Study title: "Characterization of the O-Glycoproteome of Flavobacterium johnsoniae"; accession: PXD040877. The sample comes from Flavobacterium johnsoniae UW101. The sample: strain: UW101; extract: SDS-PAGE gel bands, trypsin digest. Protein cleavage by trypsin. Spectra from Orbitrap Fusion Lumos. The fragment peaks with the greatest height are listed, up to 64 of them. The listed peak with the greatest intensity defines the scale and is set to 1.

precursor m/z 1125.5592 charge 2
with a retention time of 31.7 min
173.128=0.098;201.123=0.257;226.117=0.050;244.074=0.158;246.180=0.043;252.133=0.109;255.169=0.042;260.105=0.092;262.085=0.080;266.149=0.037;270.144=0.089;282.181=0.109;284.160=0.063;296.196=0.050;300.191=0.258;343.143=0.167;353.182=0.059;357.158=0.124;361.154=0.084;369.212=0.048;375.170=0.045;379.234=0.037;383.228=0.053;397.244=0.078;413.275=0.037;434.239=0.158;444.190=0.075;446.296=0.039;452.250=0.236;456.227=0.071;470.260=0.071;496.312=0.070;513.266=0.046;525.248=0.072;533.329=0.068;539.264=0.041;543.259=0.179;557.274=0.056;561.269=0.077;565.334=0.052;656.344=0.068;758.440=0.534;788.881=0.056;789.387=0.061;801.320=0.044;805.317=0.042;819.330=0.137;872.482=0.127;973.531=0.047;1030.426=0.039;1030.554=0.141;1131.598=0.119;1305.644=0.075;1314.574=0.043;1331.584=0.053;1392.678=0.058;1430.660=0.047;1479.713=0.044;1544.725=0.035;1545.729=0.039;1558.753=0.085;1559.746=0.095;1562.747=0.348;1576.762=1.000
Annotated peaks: 246.180 y2 +VK, 446.296 y4 +TV, 533.329 y5 +S, 758.440 y7 +PQ, 872.482 y8 +N, 973.531 y9 +T, 1030.554 y10 +G, 1131.598 y11 +T, 1305.644 y12 +C[+71.0371], 1392.678 y13 +S, 1479.713 y14 +S, 1576.762 y15 +P, 788.881 y15++, 201.123 b2 +SI, 300.191 b3 +V, 561.269 b5 +C[+57.0215]T, 1558.753 y15-H2O, 1559.746 y15-NH3, 282.181 b3-H2O, 543.259 b5-H2O, 656.344 b6-H2O, 173.128 a2, 226.117 internal PQ, 244.074 internal C[+57.0215]T-H2O, 260.105 internal VC[+57.0215], 262.085 internal C[+57.0215]T, 343.143 internal VC[+57.0215]T-H2O, 357.158 internal C[+57.0215]TI-H2O, 361.154 internal VC[+57.0215]T, 375.170 internal C[+57.0215]TI, 513.266 internal PQSTV, 789.387 y15++ isotope
Proposed peptides:
- SIVC[+57.0215]TIPSSC[+71.0371]TGTNPQSTVVK 0.90
Monoisotopic mass: 2249.1032 Da
Precursor mass error: +0.3 ppm
Bonds covered: 15 of 20
Measured neutral mass: 2249.104 Da